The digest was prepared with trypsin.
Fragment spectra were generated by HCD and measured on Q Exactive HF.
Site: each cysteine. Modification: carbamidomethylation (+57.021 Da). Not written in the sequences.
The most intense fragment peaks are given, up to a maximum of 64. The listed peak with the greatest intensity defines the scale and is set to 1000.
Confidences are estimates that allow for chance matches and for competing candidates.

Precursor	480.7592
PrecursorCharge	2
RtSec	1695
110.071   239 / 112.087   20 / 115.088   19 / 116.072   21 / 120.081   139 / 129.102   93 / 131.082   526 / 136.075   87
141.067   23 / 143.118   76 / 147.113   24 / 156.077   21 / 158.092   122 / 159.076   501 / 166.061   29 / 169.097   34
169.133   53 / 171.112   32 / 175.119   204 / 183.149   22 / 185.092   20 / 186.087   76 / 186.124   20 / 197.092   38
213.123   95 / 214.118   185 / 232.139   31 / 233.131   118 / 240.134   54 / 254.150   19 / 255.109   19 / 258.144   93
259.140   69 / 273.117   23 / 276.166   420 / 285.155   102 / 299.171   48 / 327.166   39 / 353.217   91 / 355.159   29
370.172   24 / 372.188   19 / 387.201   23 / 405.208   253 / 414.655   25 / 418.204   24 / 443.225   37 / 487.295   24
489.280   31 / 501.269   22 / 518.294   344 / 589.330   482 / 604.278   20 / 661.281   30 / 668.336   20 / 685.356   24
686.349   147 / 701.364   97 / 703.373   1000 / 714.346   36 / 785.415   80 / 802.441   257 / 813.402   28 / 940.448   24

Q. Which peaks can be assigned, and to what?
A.
- imm R-NH3, 112.09
- a2, 131.08
- b2-H2O, 141.07
- int. AV-CO, 143.12
- y1-NH3, 158.09
- b2, 159.08
- int. AV, 171.11
- y1, 175.12
- int. NA, 186.09
- int. VN-CO, 186.12
- int. VN, 214.12
- b3-H2O, 240.13
- b3, 258.14
- y2-NH3, 259.14
- y2, 276.17
- int. AVN, 285.16
- int. NAI, 299.17
- b4-NH3, 355.16
- b4, 372.19
- y3-H2O, 387.20
- y3, 405.21
- b5, 443.23
- y4-NH3, 501.27
- y4, 518.29
- y5, 589.33
- b7, 685.36
- y6-NH3, 686.35
- y6, 703.37
- y7-NH3, 785.42
- y7, 802.44

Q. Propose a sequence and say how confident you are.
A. SAVNAIETR (almost certain, 99%)